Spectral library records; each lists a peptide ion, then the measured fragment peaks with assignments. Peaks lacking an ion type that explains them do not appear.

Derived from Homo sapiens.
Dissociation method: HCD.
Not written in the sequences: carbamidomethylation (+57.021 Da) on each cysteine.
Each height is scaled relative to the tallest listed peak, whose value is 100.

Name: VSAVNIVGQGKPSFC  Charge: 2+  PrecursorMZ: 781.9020
pic 120.0804 / 12 immonium F
pic 169.0970 / 52 b2-H2O
pic 179.0485 / 36 y1
pic 185.0918 / 15 PS internal
pic 186.1235 / 46 GK internal
pic 187.1071 / 14 b2
pic 200.1389 / 24 NI-CO internal
pic 214.1184 / 28 VN internal
pic 228.1338 / 23 NI internal
pic 240.1343 / 100 b3-H2O
pic 258.1442 / 36 b3
pic 285.1561 / 46 AVN internal
pic 314.1500 / 14 PSF-H2O internal
pic 314.1814 / 13 QGK internal
pic 326.1169 / 31 y2
pic 327.2028 / 28 VNI internal
pic 332.1598 / 15 PSF internal
pic 339.2018 / 11 b4-H2O
pic 342.1765 / 12 VGQG internal
pic 372.1865 / 35 SAVN internal
pic 453.2440 / 13 b5-H2O
pic 454.2291 / 24 b5-NH3
pic 471.2563 / 26 b5
pic 510.2011 / 99 y4
pic 567.3155 / 14 b6-NH3
pic 584.3394 / 25 b6
pic 638.2941 / 15 y5
pic 695.3181 / 29 y6
pic 806.3445 / 14 y7-NH3
pic 880.3951 / 48 y8
pic 979.4698 / 37 y9
pic 1092.5502 / 15 y10
pic 1189.5621 / 11 y11-NH3
pic 1206.5902 / 21 y11
How sure: 99%

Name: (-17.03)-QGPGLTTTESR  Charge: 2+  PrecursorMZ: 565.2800
pic 155.0816 / 3 GP internal
pic 175.1190 / 5 y1
pic 215.1390 / 2 LT internal
pic 238.1177 / 1 a3
pic 262.1509 / 26 y2
pic 266.1133 / 18 b3
pic 268.1652 / 2 PGL internal
pic 295.1400 / 33 a4
pic 323.1349 / 71 b4
pic 369.2145 / 1 PGLT internal
pic 391.1952 / 17 y3
pic 395.2079 / 1 y7-H2O^2+
pic 408.2240 / 31 a5
pic 436.2189 / 14 b5
pic 472.2456 / 5 y9-H2O^2+
pic 481.2514 / 5 y9^2+
pic 492.2410 / 18 y4
pic 519.2566 / 9 b6-H2O
pic 537.2667 / 11 b6
pic 556.2725 / 9 p-H2O^2+
pic 575.2785 / 2 y5-H2O
pic 593.2890 / 38 y5
pic 620.3029 / 3 b7-H2O
pic 676.3259 / 5 y6-H2O
pic 694.3363 / 100 y6
pic 789.4082 / 3 y7-H2O
pic 807.4202 / 6 y7
pic 846.4311 / 3 y8-H2O
pic 864.4388 / 3 y8
How sure: 99%